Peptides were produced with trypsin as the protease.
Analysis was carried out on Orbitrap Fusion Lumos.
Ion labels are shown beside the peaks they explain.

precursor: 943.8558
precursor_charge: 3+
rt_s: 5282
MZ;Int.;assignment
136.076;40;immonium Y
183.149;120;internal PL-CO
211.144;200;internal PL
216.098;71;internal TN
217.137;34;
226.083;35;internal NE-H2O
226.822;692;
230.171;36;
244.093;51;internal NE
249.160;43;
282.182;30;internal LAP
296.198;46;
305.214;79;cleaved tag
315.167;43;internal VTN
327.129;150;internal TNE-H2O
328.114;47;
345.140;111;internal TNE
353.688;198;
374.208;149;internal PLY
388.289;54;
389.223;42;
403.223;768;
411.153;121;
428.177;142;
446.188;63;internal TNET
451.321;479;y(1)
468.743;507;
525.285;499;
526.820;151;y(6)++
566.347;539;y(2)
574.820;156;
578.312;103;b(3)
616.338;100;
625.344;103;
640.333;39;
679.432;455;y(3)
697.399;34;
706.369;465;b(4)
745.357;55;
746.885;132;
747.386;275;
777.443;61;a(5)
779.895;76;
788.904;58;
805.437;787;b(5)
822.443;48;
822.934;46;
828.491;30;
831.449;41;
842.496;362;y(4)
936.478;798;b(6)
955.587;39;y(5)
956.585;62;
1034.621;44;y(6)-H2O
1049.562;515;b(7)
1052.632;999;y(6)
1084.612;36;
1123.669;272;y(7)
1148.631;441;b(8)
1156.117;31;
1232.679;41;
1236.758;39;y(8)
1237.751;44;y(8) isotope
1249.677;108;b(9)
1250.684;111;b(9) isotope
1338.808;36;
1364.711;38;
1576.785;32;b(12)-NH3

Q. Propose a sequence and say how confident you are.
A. (+304.21)-SGEQVMLVTNETLAPLYLDK(+304.21) (confidence 0.99)

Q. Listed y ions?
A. y1, y2, y3, y4, y5, y6, y7 and y8.

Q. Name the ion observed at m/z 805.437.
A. The ion b(5) gives the peak at m/z 805.437; it corresponds to the first 5 residues (SGEQV), charge 1+.